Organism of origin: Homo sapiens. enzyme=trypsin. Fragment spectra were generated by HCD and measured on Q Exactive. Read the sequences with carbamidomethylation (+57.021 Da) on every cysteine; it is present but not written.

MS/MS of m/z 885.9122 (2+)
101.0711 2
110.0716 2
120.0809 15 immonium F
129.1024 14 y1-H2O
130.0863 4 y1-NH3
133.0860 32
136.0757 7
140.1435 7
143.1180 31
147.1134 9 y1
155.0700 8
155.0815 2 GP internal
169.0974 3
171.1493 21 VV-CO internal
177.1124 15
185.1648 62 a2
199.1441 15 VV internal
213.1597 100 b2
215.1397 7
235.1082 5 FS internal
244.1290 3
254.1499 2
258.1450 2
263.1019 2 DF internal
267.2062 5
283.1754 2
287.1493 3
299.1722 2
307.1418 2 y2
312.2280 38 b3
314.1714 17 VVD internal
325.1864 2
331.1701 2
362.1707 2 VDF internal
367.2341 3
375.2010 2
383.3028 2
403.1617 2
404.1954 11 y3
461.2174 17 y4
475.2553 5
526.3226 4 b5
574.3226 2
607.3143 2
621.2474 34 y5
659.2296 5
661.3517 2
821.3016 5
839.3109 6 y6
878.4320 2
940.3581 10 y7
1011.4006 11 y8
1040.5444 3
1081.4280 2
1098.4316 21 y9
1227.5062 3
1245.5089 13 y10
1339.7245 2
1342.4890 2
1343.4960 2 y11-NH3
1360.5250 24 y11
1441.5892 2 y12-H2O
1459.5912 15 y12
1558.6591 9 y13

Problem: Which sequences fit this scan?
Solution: LVVVDFSATW(diox)CGPCK
Confidence: 90%
Competing matches: -

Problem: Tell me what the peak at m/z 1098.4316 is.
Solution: m/z 1098.4316 is due to y9, that is, the last 9 residues (SATWCGPCK), charge 1+.